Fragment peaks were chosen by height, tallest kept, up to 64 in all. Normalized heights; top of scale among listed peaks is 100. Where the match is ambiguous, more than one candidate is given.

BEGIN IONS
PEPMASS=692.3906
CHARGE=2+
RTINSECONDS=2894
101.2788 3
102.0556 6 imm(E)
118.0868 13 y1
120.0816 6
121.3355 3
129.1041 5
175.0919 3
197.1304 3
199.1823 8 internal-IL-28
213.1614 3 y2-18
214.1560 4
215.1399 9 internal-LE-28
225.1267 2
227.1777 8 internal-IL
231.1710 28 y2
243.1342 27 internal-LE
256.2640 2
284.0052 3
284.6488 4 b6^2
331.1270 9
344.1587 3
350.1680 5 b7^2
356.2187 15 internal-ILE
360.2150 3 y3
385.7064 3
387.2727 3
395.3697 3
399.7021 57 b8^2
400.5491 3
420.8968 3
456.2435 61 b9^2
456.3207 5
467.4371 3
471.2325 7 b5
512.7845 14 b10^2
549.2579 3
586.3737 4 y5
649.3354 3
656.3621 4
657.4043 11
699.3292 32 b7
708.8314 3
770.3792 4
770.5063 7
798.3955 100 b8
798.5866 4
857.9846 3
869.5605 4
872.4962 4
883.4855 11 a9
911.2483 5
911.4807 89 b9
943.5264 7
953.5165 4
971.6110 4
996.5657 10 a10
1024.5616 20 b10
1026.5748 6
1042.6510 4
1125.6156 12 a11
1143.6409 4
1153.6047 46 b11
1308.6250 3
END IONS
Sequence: RGDAAPMVILELV
Posterior probability: 99%
PTMs: none
Formula: C61H106N16O18S
Calculated monoisotopic mass: 1382.7592 Da
Error: +5.4 ppm
Explained intensity: 79%
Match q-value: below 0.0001
Protein match: Large ribosomal subunit protein bL17 (rplQ, A0A1M6GAK4)
Measured neutral mass: 1382.767 Da
Likely co-fragmented peptide: TNDVAGDGTTTATVLAQAIVR/3 at m/z 692.03, with 331.1270: b3; 387.2727: y3; 657.4043: y6; 869.5605: y8

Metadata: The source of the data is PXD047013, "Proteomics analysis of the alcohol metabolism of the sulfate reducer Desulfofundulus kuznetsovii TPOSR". The sample was sourced from Desulfofundulus sp. TPOSR. The sample: strain: TPOSR (DSM 110707); genome: GCF_011393055.1; material: cells; treatment: lactate (20 mM) as electron donor; time: mid-exponential phase. The peptides come from proteins digested with trypsin. Mass spectrometer: Orbitrap Exploris 480. Fragmentation method: HCD.